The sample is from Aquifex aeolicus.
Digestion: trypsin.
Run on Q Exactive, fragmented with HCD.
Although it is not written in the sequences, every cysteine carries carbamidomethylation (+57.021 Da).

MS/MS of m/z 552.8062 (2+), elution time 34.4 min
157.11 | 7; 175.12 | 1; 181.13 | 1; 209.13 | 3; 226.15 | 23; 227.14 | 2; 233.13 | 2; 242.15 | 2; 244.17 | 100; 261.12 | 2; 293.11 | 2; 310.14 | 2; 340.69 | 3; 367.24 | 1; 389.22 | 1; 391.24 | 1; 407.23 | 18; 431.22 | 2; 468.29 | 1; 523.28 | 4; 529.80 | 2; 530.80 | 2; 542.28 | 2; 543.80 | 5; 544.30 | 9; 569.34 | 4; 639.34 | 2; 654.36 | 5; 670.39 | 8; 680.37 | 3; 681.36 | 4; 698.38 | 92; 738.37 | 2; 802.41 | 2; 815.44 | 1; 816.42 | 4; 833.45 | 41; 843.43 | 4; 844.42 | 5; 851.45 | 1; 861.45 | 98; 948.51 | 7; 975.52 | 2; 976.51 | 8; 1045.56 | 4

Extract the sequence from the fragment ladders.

Precursor at m/z 552.8062 and 2+, hence neutral mass 1103.598 Da.

From the C-terminus, the y series, with water plus one proton (19.018) as its origin:
y2 244.17: +225.15 = maybe K + P; order not shown
y3 407.23: +163.06 = Y
y? 738.37: +331.14 = residues left unassigned
y? 851.45: +113.08 = L/I
y? 948.51: +97.06 = P
Intact peptide (MH+) less the final y ion: 156.10 = R

b series read N-terminus first; origin at a proton (1.007):
b? 367.24: +366.23 = residues left unassigned
b? 468.29: +101.05 = T
b? 569.34: +101.05 = T
b? 698.38: +129.04 = E
b? 861.45: +163.07 = Y
From the end of the b ladder to the whole peptide (MH+, less water): 225.14 = maybe K + P; order not shown

Combined: RPLTTEY{225.15}. These steps give only the mass of each gap. Read L as L or I.

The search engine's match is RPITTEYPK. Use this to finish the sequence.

PK weighs 225.148, for the gap of 225.15.
Whole peptide: calculated 1103.598 Da, measured 1103.598.

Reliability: 99%
Fragment matches: 226.15 -> y2-H2O+; 227.14 -> y2-NH3+; 233.13 -> internal YP-CO; 244.17 -> y2+; 261.12 -> internal YP; 293.11 -> internal EY; 340.69 -> b6-H2O++; 367.24 -> b3+; 389.22 -> y3-H2O+; 407.23 -> y3+; 431.22 -> b7++; 468.29 -> b4+; 543.80 -> precursor-H2O++; 544.30 -> precursor-NH3++; 569.34 -> b5+; 670.39 -> a6+; 680.37 -> b6-H2O+; 681.36 -> b6-NH3+; 698.38 -> b6+; 738.37 -> y6+; 833.45 -> y7-H2O+; 843.43 -> b7-H2O+; 844.42 -> b7-NH3+; 851.45 -> y7+; 861.45 -> b7+; 948.51 -> y8+